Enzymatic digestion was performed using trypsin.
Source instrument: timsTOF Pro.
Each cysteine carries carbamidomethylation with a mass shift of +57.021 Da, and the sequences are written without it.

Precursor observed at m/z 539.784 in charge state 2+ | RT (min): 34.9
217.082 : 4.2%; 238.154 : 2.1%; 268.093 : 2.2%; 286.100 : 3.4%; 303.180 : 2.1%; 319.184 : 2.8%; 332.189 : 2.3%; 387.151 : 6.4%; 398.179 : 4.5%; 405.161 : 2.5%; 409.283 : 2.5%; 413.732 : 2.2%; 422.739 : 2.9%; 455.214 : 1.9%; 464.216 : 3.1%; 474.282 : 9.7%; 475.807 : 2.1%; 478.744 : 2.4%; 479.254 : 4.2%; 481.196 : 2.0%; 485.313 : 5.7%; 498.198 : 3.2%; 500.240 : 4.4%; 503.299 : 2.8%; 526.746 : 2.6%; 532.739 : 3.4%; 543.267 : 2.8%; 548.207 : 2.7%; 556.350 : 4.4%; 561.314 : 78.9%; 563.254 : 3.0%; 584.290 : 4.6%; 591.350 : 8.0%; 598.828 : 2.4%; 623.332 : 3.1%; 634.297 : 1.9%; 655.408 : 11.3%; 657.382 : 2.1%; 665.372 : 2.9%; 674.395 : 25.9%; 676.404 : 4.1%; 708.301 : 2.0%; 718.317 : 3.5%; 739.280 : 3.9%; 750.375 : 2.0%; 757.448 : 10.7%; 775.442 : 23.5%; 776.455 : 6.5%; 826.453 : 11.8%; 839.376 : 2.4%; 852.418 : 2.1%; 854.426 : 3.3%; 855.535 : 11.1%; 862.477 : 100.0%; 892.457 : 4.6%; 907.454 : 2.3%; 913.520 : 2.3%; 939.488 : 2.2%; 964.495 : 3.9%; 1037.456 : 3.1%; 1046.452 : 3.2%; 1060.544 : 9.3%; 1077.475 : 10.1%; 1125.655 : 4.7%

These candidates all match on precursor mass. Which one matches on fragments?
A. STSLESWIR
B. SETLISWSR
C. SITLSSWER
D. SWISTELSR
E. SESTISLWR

Pick E, SESTISLWR. For the b and y ions, the match counts are 2 for A, 2 for B, 0 for C, 0 for D and 7 for E.

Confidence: firm
Peaks accounted for: 474.282 y3, 561.314 y4, 674.395 y5, 775.442 y6, 862.477 y7, 217.082 b2, 405.161 b4, 422.739 y7-H2O++, 286.100 b3-H2O, 387.151 b4-H2O